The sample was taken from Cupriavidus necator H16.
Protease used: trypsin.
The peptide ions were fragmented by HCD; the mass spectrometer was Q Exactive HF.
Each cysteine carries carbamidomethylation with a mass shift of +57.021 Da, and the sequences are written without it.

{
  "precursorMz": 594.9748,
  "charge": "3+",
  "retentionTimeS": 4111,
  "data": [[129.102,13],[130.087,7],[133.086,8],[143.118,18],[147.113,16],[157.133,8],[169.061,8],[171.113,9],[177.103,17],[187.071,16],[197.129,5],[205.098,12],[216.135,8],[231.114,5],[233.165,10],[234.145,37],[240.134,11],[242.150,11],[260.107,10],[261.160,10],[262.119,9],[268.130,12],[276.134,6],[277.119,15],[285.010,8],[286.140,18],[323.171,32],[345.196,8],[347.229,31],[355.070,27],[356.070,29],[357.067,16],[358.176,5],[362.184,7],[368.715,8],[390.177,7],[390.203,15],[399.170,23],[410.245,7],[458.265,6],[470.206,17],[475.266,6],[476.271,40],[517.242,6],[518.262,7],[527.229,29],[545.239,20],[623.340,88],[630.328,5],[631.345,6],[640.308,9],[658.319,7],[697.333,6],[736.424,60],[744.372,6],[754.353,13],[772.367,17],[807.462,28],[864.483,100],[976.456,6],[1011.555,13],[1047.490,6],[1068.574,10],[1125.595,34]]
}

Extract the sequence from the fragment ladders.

Precursor record: m/z 594.9748 | charge 3+ | neutral mass 1781.903 Da.

Stepping through the y ions from the C-terminus, beginning from water plus a proton (19.018):
y1 147.113: +128.095 = K
y2 234.145: +87.032 = S
y3 347.229: +113.084 = L/I
y4 476.271: +129.042 = E
y5 623.340: +147.069 = F
y6 736.424: +113.084 = L/I
y7 807.462: +71.038 = A
y8 864.483: +57.021 = G
y9 1011.555: +147.072 = F
y10 1068.574: +57.019 = G
y11 1125.595: +57.021 = G
End of the y ladder to MH+: 657.31 = a stretch of undetermined residues

We read the b series from the N-terminus, starting from a proton (1.007):
b? 187.071: +186.064 = a gap, perhaps W, or A + D, or E + G
b? 286.140: +99.069 = V
b? 545.239: +259.099 = a gap, perhaps C(+57.02) + V, or M + Q
b? 658.319: +113.080 = L/I
b? 772.367: +114.048 = possibly N, or G + G
b? 976.456: +204.089 = a gap, perhaps F + G
b? 1047.490: +71.034 = A

From these steps alone: [186.064 Da]V[259.099 Da]LGGFGALFELSK. L is written for L/I.

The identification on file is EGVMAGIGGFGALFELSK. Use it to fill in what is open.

186.064 = EG (calculated 186.064)
259.099 = MAG (calculated 259.099)
The whole peptide comes to 1781.902 Da, against 1781.903 measured.

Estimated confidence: confident, 99%
What each peak is: 864.483 is y8 | 623.340 is y5 | 736.424 is y6 | 476.271 is y4 | 234.145 is y2 | 1125.595 is y11 | 347.229 is y3 | 527.229 is b6-H2O | 807.462 is y7 | 399.170 is b4-H2O | 545.239 is b6 | 143.118 is int. GI-CO | 286.140 is b3 | 470.206 is b5-H2O | 177.103 is int. GF-CO | 772.367 is b9 | 147.113 is y1 | 187.071 is b2 | 277.119 is int. FE | 390.203 is int. LFE | 129.102 is y1-H2O | 754.353 is b9-H2O | 1011.555 is y9 | 205.098 is int. GF | 268.130 is b3-H2O | 242.150 is int. AGI | 1068.574 is y10 | 260.107 is int. MAG | 233.165 is int. LF-CO | 261.160 is int. LF | 171.113 is int. GI | 640.308 is b7-H2O | 262.119 is int. GGF | 169.061 is b2-H2O | 216.135 is y2-H2O | 368.715 is y6^2+ | 130.087 is y1-NH3 | 658.319 is b7 | 458.265 is y4-H2O | 976.456 is b11 | 697.333 is b8-H2O | 276.134 is int. FGA | 517.242 is a6 | 1047.490 is b12 | 744.372 is a9 | 630.328 is a7